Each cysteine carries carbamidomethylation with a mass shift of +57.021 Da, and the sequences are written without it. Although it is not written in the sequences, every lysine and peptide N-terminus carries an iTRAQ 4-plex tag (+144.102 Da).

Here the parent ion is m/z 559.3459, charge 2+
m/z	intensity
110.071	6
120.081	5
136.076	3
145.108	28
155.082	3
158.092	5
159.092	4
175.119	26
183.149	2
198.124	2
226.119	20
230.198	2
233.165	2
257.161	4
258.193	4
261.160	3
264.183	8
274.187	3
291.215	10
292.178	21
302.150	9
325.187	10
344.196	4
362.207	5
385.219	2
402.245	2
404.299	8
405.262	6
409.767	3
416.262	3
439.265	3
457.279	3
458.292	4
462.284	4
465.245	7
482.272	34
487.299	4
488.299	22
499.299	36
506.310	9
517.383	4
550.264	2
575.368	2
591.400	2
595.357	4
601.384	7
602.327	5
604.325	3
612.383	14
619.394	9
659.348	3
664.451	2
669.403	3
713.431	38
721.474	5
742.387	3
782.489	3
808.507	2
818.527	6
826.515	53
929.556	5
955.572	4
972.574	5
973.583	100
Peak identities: 175.119: y1; 274.187: y2; 402.245: y3; 499.299: y4; 612.383: y5; 713.431: y6; 826.515: y7; 292.178: b1; 405.262: b2; 506.310: b3; 619.394: b4; 158.092: y1-NH3; 257.161: y2-NH3; 385.219: y3-NH3; 482.272: y4-NH3; 595.357: y5-NH3; 808.507: y7-H2O; 488.299: b3-H2O; 601.384: b4-H2O; 264.183: a1; 591.400: a4; 198.124: internal PQ-CO; 226.119: internal PQ; 325.187: internal PQV; 120.081: Imm-F; 145.108: cleaved tag
Proposed peptide: FLTLPQVR (0.99)
Modified residues: only the fixed ones
Formula: C50[13C]3H88N13[15N]O12
Matched intensity: 60%
Bond coverage: 7 of 7
Protein match: Probable serine carboxypeptidase CPVL (Cpvl, Q9D3S9)
Location: 334-341
Organism: Mus musculus
Neutral mass: 1116.677 Da
Residues the ladder does not order: none

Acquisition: The biological material was derived from Mus musculus. Sample details: material: sperm; itraq mix: Cmtm4 knockout and wild type. The proteins underwent trypsin digestion. Source instrument: Q Exactive.